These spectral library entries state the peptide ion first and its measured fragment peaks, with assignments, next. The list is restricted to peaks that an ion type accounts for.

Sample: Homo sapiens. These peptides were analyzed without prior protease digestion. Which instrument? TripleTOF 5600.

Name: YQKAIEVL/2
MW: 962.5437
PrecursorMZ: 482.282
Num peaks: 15
102.06 108 immonium E
132.10 220 y1
136.07 362 a1
292.12 219 b2
360.21 115 y3
367.20 129 b6^2+
416.73 166 b7^2+
442.27 375 KAIE internal
473.28 310 y4
491.28 174 b4
604.36 185 b5
672.43 269 y6
733.39 999 b6
814.43 119 b7-18
832.46 500 b7
Conf.: 98%